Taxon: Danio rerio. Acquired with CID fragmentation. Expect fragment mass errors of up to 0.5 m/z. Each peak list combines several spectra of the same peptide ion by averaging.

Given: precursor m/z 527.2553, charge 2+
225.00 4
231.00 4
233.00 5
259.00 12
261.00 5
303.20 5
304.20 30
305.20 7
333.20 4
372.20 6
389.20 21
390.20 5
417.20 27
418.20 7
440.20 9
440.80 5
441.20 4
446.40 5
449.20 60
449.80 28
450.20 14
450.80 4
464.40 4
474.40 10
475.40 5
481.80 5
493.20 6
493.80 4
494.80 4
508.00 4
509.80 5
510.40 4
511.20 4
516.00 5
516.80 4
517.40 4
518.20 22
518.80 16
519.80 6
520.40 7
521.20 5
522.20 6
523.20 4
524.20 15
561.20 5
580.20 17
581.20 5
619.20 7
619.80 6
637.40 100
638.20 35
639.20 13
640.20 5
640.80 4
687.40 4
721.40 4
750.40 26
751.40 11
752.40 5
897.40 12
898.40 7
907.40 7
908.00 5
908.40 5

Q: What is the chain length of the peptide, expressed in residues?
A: It contains 10 residues.

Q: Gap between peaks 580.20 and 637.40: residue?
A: The observed gap, 57.20, agrees with the residue mass of glycine (G), 57.02.

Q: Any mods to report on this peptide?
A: Yes, it carries carbamidomethylation on C7.

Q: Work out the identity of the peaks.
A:
m/z 333.20: y3 +GEK
m/z 493.20: y4 +C[+57.0215]
m/z 580.20: y5 +S
m/z 637.40: y6 +G
m/z 750.40: y7 +L
m/z 897.40: y8 +F
m/z 449.20: y8^2
m/z 304.20: b3 +GVF
m/z 417.20: b4 +L
m/z 474.40: b5 +G
m/z 721.40: b7 +SC[+57.0215]
m/z 907.40: b9 +GE
m/z 619.20: y6-H2O
m/z 440.20: y8-H2O^2
m/z 389.20: a4
m/z 518.20: precursor-H2O^2
m/z 418.20: b4 M+1
m/z 581.20: y5 M+1
m/z 751.40: y7 M+1
m/z 898.40: y8 M+1

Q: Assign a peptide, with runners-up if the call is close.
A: GVFLGSC[+57.0215]GEK, probability 0.99

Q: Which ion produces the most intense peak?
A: At m/z 637.40 the ion is y6, which denotes the last 6 residues (GSCGEK), charge 1+.

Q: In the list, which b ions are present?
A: b3, b4, b5, b7 and b9.